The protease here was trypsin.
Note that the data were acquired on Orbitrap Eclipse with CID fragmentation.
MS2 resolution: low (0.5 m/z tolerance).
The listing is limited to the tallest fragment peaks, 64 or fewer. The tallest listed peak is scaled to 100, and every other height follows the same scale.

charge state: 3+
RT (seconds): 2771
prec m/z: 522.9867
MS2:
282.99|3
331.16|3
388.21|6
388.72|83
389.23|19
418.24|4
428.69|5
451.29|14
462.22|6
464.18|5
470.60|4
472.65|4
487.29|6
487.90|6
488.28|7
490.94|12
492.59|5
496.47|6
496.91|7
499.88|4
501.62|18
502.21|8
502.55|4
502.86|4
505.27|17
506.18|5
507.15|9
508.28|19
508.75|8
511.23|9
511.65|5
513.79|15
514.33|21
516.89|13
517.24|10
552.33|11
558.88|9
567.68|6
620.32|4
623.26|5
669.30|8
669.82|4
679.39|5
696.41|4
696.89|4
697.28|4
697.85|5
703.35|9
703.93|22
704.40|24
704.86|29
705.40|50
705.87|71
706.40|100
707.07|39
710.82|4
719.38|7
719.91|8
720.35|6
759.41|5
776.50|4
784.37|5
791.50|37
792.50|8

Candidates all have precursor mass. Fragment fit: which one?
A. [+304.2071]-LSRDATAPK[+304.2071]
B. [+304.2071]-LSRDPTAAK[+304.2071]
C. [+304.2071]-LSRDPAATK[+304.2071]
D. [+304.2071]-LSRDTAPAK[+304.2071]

[+304.2071]-LSRDPAATK[+304.2071], listed as C. Count of matched b and y ions: 9 for A, 9 for B, 12 for C and 8 for D.

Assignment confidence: confident, 99%
Peak labels: b4^2 at 388.72, b1 at 418.24, y1 at 451.29, b2 at 505.27, b2 isotope at 506.18, b7^2 at 508.28, precursor-H2O^3 at 517.24, y2 at 552.33, b8^2 at 558.88, b4 at 776.50, y5 at 791.50, y5 isotope at 792.50